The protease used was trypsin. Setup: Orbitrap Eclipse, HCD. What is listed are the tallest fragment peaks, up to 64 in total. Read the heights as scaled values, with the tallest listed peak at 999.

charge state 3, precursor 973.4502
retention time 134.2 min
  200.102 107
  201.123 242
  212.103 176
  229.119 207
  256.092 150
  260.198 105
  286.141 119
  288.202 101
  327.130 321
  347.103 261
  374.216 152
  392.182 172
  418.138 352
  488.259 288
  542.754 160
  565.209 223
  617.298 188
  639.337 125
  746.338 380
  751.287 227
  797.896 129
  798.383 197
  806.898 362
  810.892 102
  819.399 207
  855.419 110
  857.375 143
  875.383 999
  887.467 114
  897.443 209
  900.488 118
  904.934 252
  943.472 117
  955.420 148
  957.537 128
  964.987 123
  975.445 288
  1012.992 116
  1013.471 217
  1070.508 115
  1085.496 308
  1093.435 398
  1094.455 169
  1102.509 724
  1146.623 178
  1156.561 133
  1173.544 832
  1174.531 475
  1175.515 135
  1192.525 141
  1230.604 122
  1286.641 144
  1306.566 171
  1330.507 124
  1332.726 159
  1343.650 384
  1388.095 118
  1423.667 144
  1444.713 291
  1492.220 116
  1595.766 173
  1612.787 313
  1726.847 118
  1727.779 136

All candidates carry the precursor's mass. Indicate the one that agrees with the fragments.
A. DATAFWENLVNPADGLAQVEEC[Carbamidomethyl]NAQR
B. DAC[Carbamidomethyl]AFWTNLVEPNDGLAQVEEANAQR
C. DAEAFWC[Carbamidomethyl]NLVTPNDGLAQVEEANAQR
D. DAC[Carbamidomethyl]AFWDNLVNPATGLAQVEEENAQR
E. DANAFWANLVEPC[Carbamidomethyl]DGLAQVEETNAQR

Best fit: D

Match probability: 99%
Assignments: 200.102 internal AQ, 201.123 internal VE-CO, 212.103 internal NP, 229.119 internal VE, 347.103 b(3), 374.216 y(3), 418.138 b(4), 488.259 y(4), 542.754 y(9)-H2O^2+, 565.209 b(5), 617.298 y(5), 746.338 y(6), 751.287 b(6), 797.896 y(15)-H2O^2+, 798.383 y(15)-NH3^2+, 806.898 y(15)^2+, 855.419 y(16)-NH3^2+, 857.375 y(7)-H2O, 875.383 y(7), 904.934 y(17)-NH3^2+, 1085.496 y(9)-NH3, 1093.435 b(9), 1102.509 y(9), 1173.544 y(10), 1192.525 b(10), 1286.641 y(11), 1306.566 b(11), 1343.650 y(12), 1444.713 y(13), 1595.766 y(15)-NH3, 1612.787 y(15), 1726.847 y(16), 1727.779 b(16)-H2O